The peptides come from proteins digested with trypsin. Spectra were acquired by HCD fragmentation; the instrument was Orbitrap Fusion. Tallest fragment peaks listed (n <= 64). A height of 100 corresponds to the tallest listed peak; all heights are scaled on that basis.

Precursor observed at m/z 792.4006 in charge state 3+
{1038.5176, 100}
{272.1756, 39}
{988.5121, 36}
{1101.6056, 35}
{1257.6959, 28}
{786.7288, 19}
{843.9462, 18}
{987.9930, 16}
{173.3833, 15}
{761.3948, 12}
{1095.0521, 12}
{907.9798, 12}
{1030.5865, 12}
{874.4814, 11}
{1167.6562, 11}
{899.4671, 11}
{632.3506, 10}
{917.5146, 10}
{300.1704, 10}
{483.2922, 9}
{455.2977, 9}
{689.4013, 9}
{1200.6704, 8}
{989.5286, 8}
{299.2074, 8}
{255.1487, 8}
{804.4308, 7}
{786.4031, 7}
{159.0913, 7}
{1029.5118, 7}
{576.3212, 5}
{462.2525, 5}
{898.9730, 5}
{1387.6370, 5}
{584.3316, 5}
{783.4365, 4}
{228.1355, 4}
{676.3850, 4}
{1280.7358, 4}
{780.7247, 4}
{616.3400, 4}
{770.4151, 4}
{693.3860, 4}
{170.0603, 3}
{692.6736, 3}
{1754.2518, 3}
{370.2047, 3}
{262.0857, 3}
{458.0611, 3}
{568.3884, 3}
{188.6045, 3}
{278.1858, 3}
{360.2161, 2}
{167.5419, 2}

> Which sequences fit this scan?
WITC(+57.02)QGYDALHLIDLGMLGAK (firm, 99%)

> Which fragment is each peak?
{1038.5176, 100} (y19++)
{272.1756, 39} (a2+)
{988.5121, 36} (unassigned)
{1101.6056, 35} (unassigned)
{1257.6959, 28} (unassigned)
{786.7288, 19} (precursor-NH3+++)
{843.9462, 18} (y16++)
{987.9930, 16} (y18++)
{173.3833, 15} (unassigned)
{761.3948, 12} (unassigned)
{1095.0521, 12} (y20++)
{907.9798, 12} (y17++)
{1030.5865, 12} (y10+)
{874.4814, 11} (unassigned)
{1167.6562, 11} (y11+)
{899.4671, 11} (y17-NH3++)
{632.3506, 10} (y12-NH3++)
{917.5146, 10} (y9+)
{300.1704, 10} (b2+)
{483.2922, 9} (unassigned)
{455.2977, 9} (unassigned)
{689.4013, 9} (y7+)
{1200.6704, 8} (unassigned)
{989.5286, 8} (unassigned)
{299.2074, 8} (unassigned)
{255.1487, 8} (unassigned)
{804.4308, 7} (y8+)
{786.4031, 7} (precursor-H2O+++)
{159.0913, 7} (immonium W)
{1029.5118, 7} (y19-H2O++)
{576.3212, 5} (y6+)
{462.2525, 5} (unassigned)
{898.9730, 5} (y17-H2O++)
{1387.6370, 5} (unassigned)
{584.3316, 5} (y11++)
{783.4365, 4} (unassigned)
{228.1355, 4} (unassigned)
{676.3850, 4} (y13++)
{1280.7358, 4} (y12+)
{780.7247, 4} (unassigned)
{616.3400, 4} (unassigned)
{770.4151, 4} (unassigned)
{693.3860, 4} (unassigned)
{170.0603, 3} (unassigned)
{692.6736, 3} (unassigned)
{1754.2518, 3} (unassigned)
{370.2047, 3} (unassigned)
{262.0857, 3} (TC(+57.02) internal)
{458.0611, 3} (unassigned)
{568.3884, 3} (unassigned)
{188.6045, 3} (unassigned)
{278.1858, 3} (unassigned)
{360.2161, 2} (unassigned)
{167.5419, 2} (unassigned)
Another precursor seems to contribute: LGGVGVLNLEGLWTR (2+), giving b3+ 228.14, b6+ 483.29, y6+ 761.39, y7+ 874.48, y9+ 1101.61, y10+ 1200.67, y11+ 1257.70